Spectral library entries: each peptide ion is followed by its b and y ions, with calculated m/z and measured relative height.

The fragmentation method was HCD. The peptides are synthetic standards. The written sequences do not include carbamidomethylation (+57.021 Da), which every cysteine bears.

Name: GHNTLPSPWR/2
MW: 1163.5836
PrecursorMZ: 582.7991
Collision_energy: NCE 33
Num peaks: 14
175.119 23 y1
195.088 73 b2
262.135 1 b5(2+)
309.131 15 b3
361.198 1 y2
410.178 16 b4
458.251 6 y3
523.262 12 b5
545.283 7 y4
554.288 6 y9(2+)
642.336 100 y5
755.420 20 y6
856.468 34 y7
970.510 77 y8

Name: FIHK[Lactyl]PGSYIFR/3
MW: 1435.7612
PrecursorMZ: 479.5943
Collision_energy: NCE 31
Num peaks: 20
175.119 100 y1
218.139 7 y3(2+)
261.160 10 b2
299.671 15 y4(2+)
322.187 82 y2
348.197 14 b5(2+)
376.708 14 b6(2+)
398.219 23 b3
420.224 7 y7(2+)
435.271 83 y3
558.298 3 b9(2+)
588.812 15 y9(2+)
598.335 98 y4
645.354 3 y10(2+)
685.367 44 y5
742.388 29 y6
752.409 9 b6
839.441 34 y7
1002.504 4 b8
1039.557 1 y8

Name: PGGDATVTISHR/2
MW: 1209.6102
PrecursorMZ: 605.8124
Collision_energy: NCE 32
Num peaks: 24
155.081 47 b2
175.119 72 y1
212.103 15 b3
312.178 22 y2
327.130 86 b4
356.709 1 y6(2+)
398.167 18 b5
399.210 16 y3
407.233 43 y7(2+)
499.215 25 b6
512.294 26 y4
518.757 1 b11(2+)
528.775 5 y10(2+)
557.286 12 y11(2+)
598.283 14 b7
613.342 100 y5
699.331 7 b8
712.410 49 y6
813.458 54 y7
884.495 39 y8
999.522 9 y9
1036.506 5 b11
1056.543 41 y10
1113.565 59 y11

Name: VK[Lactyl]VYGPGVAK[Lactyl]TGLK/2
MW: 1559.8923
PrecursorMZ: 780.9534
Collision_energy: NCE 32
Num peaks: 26
147.113 8 y1
260.197 3 y2
300.192 100 b2
317.218 4 y3
399.260 37 b3
418.266 7 y4
471.785 7 y9(2+)
500.295 2 y10(2+)
562.324 3 b4
581.827 1 y11(2+)
618.382 6 y5
631.361 1 y12(2+)
689.419 10 y6
716.398 1 b6
731.419 1 y13(2+)
788.488 3 y7
845.509 3 y8
872.488 1 b8
942.562 23 y9
999.583 33 y10
1143.641 1 b10
1162.647 35 y11
1244.688 1 b11
1261.715 21 y12
1301.710 1 b12
1461.831 1 y13

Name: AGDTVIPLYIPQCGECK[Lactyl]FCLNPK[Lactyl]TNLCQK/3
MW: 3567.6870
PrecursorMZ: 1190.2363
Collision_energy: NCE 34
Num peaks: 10
129.066 20 b2
147.113 25 y1
244.093 34 b3
275.171 19 y2
345.140 67 b4
444.209 100 b5
557.293 36 b6
654.346 20 b7
930.493 23 b9
1255.082 29 b21(2+)

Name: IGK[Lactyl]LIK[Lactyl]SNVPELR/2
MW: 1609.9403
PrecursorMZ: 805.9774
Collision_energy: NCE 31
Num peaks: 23
171.113 7 b2
175.119 41 y1
288.203 23 y2
371.229 100 b3
417.246 3 y3
484.313 50 b4
507.783 1 y8(2+)
514.298 70 y4
549.332 4 b9(2+)
564.325 1 y9(2+)
597.397 9 b5
613.367 9 y5
662.380 1 b11(2+)
720.925 1 y11(2+)
727.410 15 y6
814.442 68 y7
998.588 1 b8
1014.558 65 y8
1127.642 40 y9
1194.709 1 b10
1240.726 34 y10
1440.842 1 y11
1497.864 3 y12

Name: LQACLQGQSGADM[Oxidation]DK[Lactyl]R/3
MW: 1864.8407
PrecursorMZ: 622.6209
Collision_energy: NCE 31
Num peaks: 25
175.119 37 y1
242.150 100 b2
313.187 34 b3
319.152 3 y4(2+)
375.235 76 y2
376.666 15 y5(2+)
412.184 5 y6(2+)
440.695 5 y7(2+)
473.218 1 b4
484.211 14 y8(2+)
490.262 31 y3
548.240 2 y9(2+)
576.751 3 y10(2+)
637.297 37 y4
697.322 7 y12(2+)
752.324 67 y5
771.382 16 b7
812.856 3 y14(2+)
823.361 27 y6
880.383 60 y7
967.415 73 y8
1095.474 5 y9
1152.495 16 y10
1280.554 2 y11
1393.638 1 y12

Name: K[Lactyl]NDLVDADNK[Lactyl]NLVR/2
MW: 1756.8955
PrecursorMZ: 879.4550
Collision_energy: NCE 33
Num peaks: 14
175.119 100 y1
274.187 13 y2
315.166 17 b2
387.271 5 y3
430.193 33 b3
543.277 11 b4
815.473 11 y6
930.500 9 y7
1001.537 19 y8
1116.564 40 y9
1215.633 22 y10
1328.717 9 y11
1443.744 13 y12
1557.787 5 y13

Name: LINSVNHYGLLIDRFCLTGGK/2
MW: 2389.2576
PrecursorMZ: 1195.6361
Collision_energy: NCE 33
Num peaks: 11
147.113 39 y1
204.134 100 y2
227.175 30 b2
341.218 12 b3
428.250 18 b4
527.319 31 b5
641.362 25 b6
778.421 40 b7
941.484 32 b8
998.505 53 b9
1166.599 20 y10

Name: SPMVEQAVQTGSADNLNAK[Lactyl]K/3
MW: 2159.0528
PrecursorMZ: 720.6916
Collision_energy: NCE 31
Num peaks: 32
147.113 60 y1
185.092 37 b2
316.133 35 b3
323.200 2 y5(2+)
347.229 49 y2
380.222 1 y6(2+)
415.201 33 b4
418.266 37 y3
473.254 5 y8(2+)
516.770 3 y9(2+)
532.309 54 y4
544.244 22 b5
595.804 8 y11(2+)
645.393 19 y5
659.833 5 y12(2+)
672.302 26 b6
709.368 1 y13(2+)
743.339 100 b7
759.436 28 y6
842.408 58 b8
873.437 4 y16(2+)
874.463 27 y7
945.500 30 y8
970.466 11 b9
1007.481 1 b19(2+)
1032.532 31 y9
1089.553 43 y10
1128.535 2 b11
1190.601 24 y11
1286.604 1 b13
1318.660 3 y12
1401.631 7 b14

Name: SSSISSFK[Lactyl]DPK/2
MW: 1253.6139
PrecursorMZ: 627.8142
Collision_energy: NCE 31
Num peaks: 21
147.113 14 y1
175.071 23 b2
244.166 100 y2
262.103 19 b3
359.193 13 y3
375.187 4 b4
440.724 2 y7(2+)
462.219 3 b5
497.266 1 y8(2+)
549.251 1 b6
559.309 9 y4
584.298 1 y10(2+)
696.320 1 b7
706.377 19 y5
793.409 27 y6
880.441 99 y7
993.525 16 y8
1011.463 1 b9
1080.557 14 y9
1108.516 1 b10
1167.589 1 y10

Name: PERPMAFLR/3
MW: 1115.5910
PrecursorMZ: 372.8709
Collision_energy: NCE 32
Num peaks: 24
144.605 1 y2(2+)
175.119 15 y1
192.106 4 b3(2+)
218.139 4 y3(2+)
227.103 3 b2
240.632 5 b4(2+)
288.203 9 y2
306.152 6 b5(2+)
319.178 1 y5(2+)
341.671 4 b6(2+)
367.705 3 y6(2+)
383.204 3 b3
415.205 2 b7(2+)
435.271 14 y3
445.755 26 y7(2+)
471.747 1 b8(2+)
480.257 1 b4
506.309 12 y4
510.276 100 y8(2+)
611.297 4 b5
637.349 3 y5
682.334 3 b6
734.402 12 y6
829.403 2 b7

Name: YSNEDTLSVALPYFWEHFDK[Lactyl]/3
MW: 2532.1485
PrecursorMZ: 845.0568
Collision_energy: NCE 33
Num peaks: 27
110.071 7 y1(2+)
251.103 9 b2
334.161 8 y2
365.146 2 b3
481.229 9 y3
494.188 6 b4
540.743 2 y7(2+)
609.215 4 b5
618.288 29 y4
622.275 3 y8(2+)
670.801 21 y9(2+)
710.263 3 b6
727.343 5 y10(2+)
747.331 20 y5
812.396 2 y12(2+)
910.379 8 b8
933.410 20 y6
1009.447 5 b9
1080.479 27 y7
1080.484 27 b10
1243.542 13 y8
1340.595 100 y9
1453.679 13 y10
1453.685 13 b13
1524.716 15 y11
1623.784 5 y12
1710.816 4 y13